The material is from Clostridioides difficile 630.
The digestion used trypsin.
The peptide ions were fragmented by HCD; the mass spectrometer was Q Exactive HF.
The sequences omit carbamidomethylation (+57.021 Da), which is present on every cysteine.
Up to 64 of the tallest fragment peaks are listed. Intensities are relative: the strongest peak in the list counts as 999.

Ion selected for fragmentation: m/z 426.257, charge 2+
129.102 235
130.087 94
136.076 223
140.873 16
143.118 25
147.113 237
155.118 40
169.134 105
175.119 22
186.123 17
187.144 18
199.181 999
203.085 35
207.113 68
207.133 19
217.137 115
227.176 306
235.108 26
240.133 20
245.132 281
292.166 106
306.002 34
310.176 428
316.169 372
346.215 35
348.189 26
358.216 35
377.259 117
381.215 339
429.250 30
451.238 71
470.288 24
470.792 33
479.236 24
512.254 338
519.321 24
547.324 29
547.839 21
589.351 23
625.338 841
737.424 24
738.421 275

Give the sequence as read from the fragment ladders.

Precursor record: m/z 426.257 | charge 2+ | neutral mass 850.499 Da.

y series, C-terminal residue first, counted from water plus a proton (19.018):
y1 147.113: +128.095 = K
y2 310.176: +163.063 = Y
y3 381.215: +71.039 = A
y4 512.254: +131.039 = M
y5 625.338: +113.084 = L/I
y6 738.421: +113.083 = L/I
From the last y ion to the whole peptide (MH+): 113.09 = L/I

This spectrum was matched to LLLMAYK, which has a computed mass of 850.499 Da. The steps do not tell L from I, so the letters chosen there are not shown by the ladders.

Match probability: 99%
Peak annotations: y1-H2O at 129.102, y1-NH3 at 130.087, imm Y at 136.076, y1 at 147.113, a2 at 199.181, internal MA at 203.085, internal AY-CO at 207.113, internal LM-CO at 217.137, b2 at 227.176, internal AY at 235.108, internal LM at 245.132, y2-H2O at 292.166, y2 at 310.176, internal LMA at 316.169, internal LLM at 358.216, y3 at 381.215, internal LLMA at 429.250, internal LMAY at 479.236, y4 at 512.254, y5 at 625.338, y6 at 738.421